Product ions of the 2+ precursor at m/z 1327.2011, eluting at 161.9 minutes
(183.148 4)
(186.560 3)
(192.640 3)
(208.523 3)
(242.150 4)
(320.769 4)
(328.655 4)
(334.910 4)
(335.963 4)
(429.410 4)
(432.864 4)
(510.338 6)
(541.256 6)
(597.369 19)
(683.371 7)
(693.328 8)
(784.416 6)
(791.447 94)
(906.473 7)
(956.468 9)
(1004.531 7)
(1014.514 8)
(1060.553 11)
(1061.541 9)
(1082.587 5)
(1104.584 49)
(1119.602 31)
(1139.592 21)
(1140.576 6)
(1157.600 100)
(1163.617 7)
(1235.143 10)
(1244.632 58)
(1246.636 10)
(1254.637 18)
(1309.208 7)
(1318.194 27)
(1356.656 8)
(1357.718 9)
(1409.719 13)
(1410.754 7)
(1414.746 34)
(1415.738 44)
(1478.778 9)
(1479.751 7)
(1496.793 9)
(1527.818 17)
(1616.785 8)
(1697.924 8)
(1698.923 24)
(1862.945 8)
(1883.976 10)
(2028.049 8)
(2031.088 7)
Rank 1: AIGSSPLGSGEGLLGLSPGPN[+0.9840]GHSHLLK (confident)
Modifications: deamidation on N21
Monoisotopic mass: 2652.3871 Da
Bonds covered: 17 of 27
Protein match: Ribonucleoprotein PTB-binding 1 (RAVER1, Q8IY67)
Position in protein: 508-535
Species: Homo sapiens
Precursor neutral mass: 2652.388 Da
Fragment assignments:
mz,ion
242.150,b3
510.338,y4
541.256,int(PLGSGE)
597.369,y5
683.371,b8
791.447,y7
906.473,y8
956.468,b11
1014.514,y21++
1060.553,y10
1119.602,y23++
1139.592,y11-H2O
1140.576,y11-NH3
1157.600,y11
1235.143,y26++
1244.632,y12
1318.194,p-H2O++
1357.718,y13
1414.746,y14
1415.738,y14 isotope
1478.778,b17-H2O
1496.793,b17
1527.818,y15
1697.924,y17
1862.945,b21
1883.976,y19
2028.049,y21

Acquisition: Origin (species): Homo sapiens. Sample details: strain: K562; treatment: none (nuclear proteome); extract: nuclear extract, FASP digest; method: label-free, SAX fractionation; fraction: SAX pH 6. The proteins had been digested by trypsin. The data were collected using HCD fragmentation.